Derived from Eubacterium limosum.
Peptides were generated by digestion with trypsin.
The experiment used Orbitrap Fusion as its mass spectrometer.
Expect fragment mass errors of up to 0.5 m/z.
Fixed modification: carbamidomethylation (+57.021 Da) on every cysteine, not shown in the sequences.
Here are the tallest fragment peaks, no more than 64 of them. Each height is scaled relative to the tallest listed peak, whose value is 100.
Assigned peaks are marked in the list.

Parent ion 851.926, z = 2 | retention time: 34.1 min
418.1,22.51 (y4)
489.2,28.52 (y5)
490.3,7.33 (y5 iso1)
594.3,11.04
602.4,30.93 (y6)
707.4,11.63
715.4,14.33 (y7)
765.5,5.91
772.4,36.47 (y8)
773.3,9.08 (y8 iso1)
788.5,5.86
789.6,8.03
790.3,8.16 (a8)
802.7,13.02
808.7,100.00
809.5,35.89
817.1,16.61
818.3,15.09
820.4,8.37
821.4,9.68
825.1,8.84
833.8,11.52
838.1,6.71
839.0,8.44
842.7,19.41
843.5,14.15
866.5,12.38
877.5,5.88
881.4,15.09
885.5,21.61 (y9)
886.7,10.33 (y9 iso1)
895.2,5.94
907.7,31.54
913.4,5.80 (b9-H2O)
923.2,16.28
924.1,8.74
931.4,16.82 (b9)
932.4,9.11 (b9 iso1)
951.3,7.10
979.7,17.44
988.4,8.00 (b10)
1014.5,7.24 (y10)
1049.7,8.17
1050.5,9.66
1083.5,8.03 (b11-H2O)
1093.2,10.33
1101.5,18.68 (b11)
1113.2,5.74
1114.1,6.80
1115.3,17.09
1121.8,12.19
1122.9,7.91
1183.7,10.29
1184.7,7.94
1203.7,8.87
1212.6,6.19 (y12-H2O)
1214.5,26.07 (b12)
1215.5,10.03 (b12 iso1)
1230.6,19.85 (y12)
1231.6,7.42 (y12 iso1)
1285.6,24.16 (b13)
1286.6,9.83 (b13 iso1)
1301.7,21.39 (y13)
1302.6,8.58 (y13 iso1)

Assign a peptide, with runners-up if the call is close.
GCAIADTELGLLAGADR 0.99

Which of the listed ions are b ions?
b9, b10, b11, b12 and b13.

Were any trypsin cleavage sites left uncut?
Missed sites: 0.